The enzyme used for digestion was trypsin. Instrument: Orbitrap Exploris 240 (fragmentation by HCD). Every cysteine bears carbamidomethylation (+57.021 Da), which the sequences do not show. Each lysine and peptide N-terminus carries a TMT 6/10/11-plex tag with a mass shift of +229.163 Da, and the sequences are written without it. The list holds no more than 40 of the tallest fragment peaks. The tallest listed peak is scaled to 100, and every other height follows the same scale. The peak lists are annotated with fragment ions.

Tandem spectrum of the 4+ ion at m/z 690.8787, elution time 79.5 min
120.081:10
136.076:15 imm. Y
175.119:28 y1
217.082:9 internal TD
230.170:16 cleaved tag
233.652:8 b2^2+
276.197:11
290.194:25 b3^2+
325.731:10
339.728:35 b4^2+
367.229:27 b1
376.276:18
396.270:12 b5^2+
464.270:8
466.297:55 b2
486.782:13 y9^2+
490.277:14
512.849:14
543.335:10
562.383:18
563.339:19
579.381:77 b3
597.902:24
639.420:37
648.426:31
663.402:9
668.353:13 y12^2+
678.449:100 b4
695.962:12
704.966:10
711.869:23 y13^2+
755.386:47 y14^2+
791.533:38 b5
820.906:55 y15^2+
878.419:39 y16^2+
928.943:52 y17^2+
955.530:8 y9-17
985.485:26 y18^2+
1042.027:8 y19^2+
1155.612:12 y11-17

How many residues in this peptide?
23 residues long.

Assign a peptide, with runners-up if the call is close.
HVLVILTDMSSYAEALREVSAAR (99%)

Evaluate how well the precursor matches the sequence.
The theoretical value, m/z 690.8783, yields a relative error of +0.5 ppm.

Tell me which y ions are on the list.
y1, y9, y12, y13, y14, y15, y16, y17, y18 and y19.

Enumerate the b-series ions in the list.
b1, b2, b3, b4 and b5.